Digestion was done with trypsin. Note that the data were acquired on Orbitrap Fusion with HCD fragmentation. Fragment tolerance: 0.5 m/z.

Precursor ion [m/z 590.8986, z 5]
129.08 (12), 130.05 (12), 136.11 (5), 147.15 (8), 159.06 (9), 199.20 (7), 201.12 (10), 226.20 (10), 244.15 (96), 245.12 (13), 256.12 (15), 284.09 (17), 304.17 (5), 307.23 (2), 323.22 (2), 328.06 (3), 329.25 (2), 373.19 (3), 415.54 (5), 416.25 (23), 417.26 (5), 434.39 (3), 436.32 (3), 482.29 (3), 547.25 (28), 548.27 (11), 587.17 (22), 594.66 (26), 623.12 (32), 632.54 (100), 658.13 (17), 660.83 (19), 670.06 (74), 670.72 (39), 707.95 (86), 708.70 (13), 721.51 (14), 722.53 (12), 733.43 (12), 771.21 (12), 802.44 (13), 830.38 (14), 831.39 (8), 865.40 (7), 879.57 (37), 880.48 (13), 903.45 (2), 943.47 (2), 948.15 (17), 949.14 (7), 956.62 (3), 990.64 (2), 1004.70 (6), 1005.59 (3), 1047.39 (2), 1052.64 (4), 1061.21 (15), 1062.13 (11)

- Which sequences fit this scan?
  LFRDDERALAQEQGQHLIPWMGDPK 99%

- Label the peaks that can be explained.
  y1-H2O 129.08
y1 147.15
imm. W 159.06
y2-H2O 226.20
y2 244.15
y4 416.25
y5 547.25
y5 iso1 548.27
b10 2+ 594.66
b16 3+ 632.54
b17 3+ 670.06
b18 3+ 707.95
y6 733.43
b20 3+ 802.44
y7 830.38
y7 iso1 831.39
b15 2+ 879.57
y8 943.47
b16 2+ 948.15
b17 2+ 1004.70
b18 2+ 1061.21

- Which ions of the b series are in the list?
  b10, b15, b16, b17, b18 and b20.